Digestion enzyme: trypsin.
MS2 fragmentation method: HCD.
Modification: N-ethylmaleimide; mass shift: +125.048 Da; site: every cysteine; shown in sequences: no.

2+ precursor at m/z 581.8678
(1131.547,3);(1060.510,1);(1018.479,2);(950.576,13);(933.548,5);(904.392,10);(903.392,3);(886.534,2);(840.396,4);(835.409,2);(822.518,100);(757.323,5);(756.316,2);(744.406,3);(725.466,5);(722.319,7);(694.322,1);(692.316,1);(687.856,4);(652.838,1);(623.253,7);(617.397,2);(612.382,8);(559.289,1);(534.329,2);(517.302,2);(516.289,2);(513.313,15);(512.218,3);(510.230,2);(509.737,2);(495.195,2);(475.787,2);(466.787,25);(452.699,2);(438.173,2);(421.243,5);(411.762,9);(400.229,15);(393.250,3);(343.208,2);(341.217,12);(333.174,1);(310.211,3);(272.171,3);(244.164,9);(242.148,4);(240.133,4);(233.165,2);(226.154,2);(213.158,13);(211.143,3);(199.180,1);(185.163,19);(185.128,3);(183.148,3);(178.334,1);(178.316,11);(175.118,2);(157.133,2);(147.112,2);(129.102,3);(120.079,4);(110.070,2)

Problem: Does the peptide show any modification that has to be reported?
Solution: No.

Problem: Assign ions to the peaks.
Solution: 175.118: y1 +R; 343.208: y3 +PA; 400.229: y4 +G; 513.313: y5 +L; 612.382: y6 +V; 725.466: y7 +L; 822.518: y8 +P; 411.762: y8(2+); 950.576: y9 +Q; 475.787: y9(2+); 213.158: b2 +VL; 341.217: b3 +Q; 933.548: y9-NH3; 421.243: b4-NH3; 534.329: b5-NH3; 185.163: a2; 183.148: PL-CO internal; 211.143: PL internal; 242.148: LQ internal; 310.211: PLV internal

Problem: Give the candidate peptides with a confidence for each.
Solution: VLQPLVLGPAR (confidence 0.99)

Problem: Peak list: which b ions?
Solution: b2 and b3.